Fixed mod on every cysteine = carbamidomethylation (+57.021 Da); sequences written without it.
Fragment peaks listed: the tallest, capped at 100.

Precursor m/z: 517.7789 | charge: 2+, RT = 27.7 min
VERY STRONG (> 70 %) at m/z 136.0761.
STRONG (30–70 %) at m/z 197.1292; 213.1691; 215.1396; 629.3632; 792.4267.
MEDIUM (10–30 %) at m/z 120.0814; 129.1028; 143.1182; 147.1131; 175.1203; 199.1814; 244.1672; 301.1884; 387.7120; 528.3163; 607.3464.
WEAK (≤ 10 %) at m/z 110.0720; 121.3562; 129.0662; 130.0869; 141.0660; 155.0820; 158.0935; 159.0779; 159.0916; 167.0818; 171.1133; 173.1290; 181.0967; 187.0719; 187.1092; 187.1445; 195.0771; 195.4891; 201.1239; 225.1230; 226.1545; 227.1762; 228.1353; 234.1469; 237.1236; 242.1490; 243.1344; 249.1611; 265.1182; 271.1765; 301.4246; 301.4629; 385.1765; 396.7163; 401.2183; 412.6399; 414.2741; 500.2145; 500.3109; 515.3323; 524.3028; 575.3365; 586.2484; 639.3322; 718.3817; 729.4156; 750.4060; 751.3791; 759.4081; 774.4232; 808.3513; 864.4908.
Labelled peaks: 147.1131: y1+; 244.1672: y2+; 301.1884: y3+; 414.2741: y4+; 528.3163: y5+; 629.3632: y6+; 792.4267: y7+; 396.7163: y7++; 243.1344: b2+; 129.1028: y1-H2O+; 130.0869: y1-NH3+; 226.1545: y2-H2O+; 774.4232: y7-H2O+; 387.7120: y7-H2O++; 225.1230: b2-H2O+; 215.1396: a2+; 143.1182: internal LG-CO; 155.0820: internal GP; 171.1133: internal LG; 228.1353: internal NL; 237.1236: internal YT-CO; 265.1182: internal YT; 136.0761: imm(Y)
Peptide call: EIYTNLGPK
Confidence: 0.99
Mods: none | Calculated mass: 1033.5444 Da | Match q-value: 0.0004 | From protein: ubiquitinyl hydrolase 1 (usp9, A0A8M2BF50) | Location: 795-803

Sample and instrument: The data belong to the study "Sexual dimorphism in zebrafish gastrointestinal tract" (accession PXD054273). The sample was prepared from Danio rerio. Experimental condition: material: gastrointestinal tract. Proteolysis: trypsin. Mass spectrometer: Q Exactive HF. Fragmentation method: HCD.